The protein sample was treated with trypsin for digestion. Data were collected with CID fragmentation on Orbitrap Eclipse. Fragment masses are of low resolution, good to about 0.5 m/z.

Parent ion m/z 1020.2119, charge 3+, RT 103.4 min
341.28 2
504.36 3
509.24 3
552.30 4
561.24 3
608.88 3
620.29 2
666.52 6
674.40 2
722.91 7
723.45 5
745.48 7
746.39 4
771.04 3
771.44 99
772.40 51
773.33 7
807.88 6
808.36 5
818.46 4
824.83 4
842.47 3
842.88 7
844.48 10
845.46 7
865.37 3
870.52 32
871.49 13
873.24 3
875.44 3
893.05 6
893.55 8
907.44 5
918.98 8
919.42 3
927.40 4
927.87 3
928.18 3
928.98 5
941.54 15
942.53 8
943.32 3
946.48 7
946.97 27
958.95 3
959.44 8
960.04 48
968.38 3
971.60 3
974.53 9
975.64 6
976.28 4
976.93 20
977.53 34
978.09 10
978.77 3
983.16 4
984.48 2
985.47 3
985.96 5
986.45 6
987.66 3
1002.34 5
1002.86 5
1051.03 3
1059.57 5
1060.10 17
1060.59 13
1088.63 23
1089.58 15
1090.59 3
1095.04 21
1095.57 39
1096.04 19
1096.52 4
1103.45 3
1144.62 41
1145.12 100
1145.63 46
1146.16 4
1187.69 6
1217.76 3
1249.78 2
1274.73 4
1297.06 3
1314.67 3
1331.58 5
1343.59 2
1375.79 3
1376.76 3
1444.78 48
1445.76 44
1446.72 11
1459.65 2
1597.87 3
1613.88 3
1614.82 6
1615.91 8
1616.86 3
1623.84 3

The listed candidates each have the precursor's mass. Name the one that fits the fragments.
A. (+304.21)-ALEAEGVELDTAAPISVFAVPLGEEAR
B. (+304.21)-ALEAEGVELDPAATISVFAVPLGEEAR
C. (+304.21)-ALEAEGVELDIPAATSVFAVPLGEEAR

C

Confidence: 99%
Peak identities: 504.36 [y4]; 561.24 [y5]; 674.40 [y6]; 771.44 [y7]; 870.52 [y8]; 941.54 [y9]; 1088.63 [y10]; 1187.69 [y11]; 1274.73 [y12]; 1375.79 [y13]; 1614.82 [y16]; 818.46 [b5]; 875.44 [b6]; 974.53 [b7]; 1444.78 [b11]; 842.47 [b14 2+]; 893.05 [b15 2+]; 1059.57 [b18 2+]; 1095.57 [b19 2+]; 1144.62 [b20 2+]; 1249.78 [b22 2+]; 976.93 [b17-H2O 2+]; 772.40 [y7 isotope]; 871.49 [y8 isotope]; 942.53 [y9 isotope]; 975.64 [b7 isotope]; 1089.58 [y10 isotope]; 1376.76 [y13 isotope]; 1445.76 [b11 isotope]